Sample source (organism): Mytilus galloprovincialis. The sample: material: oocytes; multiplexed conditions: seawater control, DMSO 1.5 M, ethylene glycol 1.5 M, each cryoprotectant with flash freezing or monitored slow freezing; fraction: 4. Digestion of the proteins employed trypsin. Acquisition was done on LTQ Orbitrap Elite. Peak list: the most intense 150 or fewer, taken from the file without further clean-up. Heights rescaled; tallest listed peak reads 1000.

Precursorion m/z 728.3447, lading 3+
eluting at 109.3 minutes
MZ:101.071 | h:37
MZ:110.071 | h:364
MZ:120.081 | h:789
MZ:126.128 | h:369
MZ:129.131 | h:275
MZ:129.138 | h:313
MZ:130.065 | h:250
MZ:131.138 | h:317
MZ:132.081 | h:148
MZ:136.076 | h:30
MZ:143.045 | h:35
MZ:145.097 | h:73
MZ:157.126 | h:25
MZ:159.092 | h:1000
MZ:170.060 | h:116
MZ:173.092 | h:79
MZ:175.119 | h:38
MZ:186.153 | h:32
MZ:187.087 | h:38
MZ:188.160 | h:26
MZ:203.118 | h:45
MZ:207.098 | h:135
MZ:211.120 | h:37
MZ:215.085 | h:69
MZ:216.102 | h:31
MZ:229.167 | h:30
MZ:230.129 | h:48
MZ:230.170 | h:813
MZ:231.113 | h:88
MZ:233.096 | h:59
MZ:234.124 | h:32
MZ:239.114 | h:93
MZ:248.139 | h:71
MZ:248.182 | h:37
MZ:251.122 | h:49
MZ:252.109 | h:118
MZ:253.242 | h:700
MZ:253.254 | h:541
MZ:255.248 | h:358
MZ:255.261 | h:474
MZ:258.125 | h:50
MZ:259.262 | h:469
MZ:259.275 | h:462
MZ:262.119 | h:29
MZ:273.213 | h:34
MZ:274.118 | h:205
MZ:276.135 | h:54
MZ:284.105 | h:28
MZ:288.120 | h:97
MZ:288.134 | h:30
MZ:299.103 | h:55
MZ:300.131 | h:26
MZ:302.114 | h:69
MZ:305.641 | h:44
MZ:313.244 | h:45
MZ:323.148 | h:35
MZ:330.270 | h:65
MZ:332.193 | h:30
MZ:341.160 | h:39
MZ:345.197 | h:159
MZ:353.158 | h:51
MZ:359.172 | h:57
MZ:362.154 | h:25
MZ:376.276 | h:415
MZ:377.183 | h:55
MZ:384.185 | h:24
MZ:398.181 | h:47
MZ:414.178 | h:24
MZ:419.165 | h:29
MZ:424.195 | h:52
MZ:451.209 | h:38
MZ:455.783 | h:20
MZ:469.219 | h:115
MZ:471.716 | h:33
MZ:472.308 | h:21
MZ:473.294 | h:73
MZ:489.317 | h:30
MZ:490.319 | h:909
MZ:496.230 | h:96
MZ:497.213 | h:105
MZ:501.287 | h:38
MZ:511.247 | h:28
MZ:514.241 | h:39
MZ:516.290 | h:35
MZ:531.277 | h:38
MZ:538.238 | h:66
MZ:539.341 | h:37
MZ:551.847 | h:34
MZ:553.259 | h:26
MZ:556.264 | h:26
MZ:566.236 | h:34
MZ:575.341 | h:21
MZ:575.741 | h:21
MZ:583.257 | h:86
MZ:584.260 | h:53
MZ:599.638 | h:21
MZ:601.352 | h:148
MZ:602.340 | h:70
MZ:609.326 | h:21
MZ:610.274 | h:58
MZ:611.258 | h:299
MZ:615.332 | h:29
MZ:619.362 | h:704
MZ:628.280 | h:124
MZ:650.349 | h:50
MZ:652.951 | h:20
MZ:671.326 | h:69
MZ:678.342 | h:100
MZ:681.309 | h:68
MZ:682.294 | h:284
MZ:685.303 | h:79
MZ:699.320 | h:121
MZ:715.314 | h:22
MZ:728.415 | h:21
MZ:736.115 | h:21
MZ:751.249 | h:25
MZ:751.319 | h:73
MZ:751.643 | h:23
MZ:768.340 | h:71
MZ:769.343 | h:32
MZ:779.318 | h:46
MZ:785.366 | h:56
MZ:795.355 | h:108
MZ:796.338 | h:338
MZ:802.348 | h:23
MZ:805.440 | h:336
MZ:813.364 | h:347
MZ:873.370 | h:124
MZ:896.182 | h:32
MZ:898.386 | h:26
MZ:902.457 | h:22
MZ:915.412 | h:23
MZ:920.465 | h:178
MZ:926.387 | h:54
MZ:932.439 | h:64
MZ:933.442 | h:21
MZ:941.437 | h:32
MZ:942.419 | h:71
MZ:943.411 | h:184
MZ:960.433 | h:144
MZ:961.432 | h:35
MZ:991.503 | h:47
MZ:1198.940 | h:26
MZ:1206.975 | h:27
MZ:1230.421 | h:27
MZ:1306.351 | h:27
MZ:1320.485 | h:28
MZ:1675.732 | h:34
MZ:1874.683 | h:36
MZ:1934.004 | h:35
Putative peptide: QFTHNANFMTADWENK(tmt), 99%
Modified residues: a TMT 6/10/11-plex tag on K16
Molecular formula: C94[13C]4H140N25[15N]O29S
Monoisotopic mass: 2182.0105 Da
Precursor mass error: +0.8 ppm
Intensity explained: 63%
Bond coverage: 13 of 15
Peak labels: 376.276 -> y1, 490.319 -> y2, 619.362 -> y3, 805.440 -> y4, 920.465 -> y5, 991.503 -> y6, 276.135 -> b2, 377.183 -> b3, 514.241 -> b4, 628.280 -> b5, 699.320 -> b6, 813.364 -> b7, 960.433 -> b8, 472.308 -> y2-H2O, 473.294 -> y2-NH3, 601.352 -> y3-H2O, 602.340 -> y3-NH3, 902.457 -> y5-H2O, 258.125 -> b2-H2O, 359.172 -> b3-H2O, 496.230 -> b4-H2O, 497.213 -> b4-NH3, 610.274 -> b5-H2O, 611.258 -> b5-NH3, 305.641 -> b5-H2O++, 681.309 -> b6-H2O, 682.294 -> b6-NH3, 341.160 -> b6-H2O++, 795.355 -> b7-H2O, 796.338 -> b7-NH3, 398.181 -> b7-H2O++, 942.419 -> b8-H2O, 943.411 -> b8-NH3, 471.716 -> b8-H2O++, 101.071 -> a1, 248.139 -> a2, 671.326 -> a6, 785.366 -> a7, 932.439 -> a8, 145.097 -> int TA-CO, 173.092 -> int TA, 211.120 -> int TH-CO, 215.085 -> int MT-H2O, 233.096 -> int MT, 234.124 -> int NF-CO, 239.114 -> int TH, 252.109 -> int HN, 262.119 -> int NF, 274.118 -> int DW-CO, 288.120 -> int TAD, 300.131 -> int NAN, 302.114 -> int DW, 323.148 -> int HNA, 353.158 -> int THN, 424.195 -> int THNA, 110.071 -> imm. H, 120.081 -> imm. F, 159.092 -> imm. W, 230.170 -> tag ion, 126.128 -> tag reporter, 129.131 -> tag reporter, 129.138 -> tag reporter, 131.138 -> tag reporter, 933.442 -> a8 M+1, 961.432 -> b8 M+1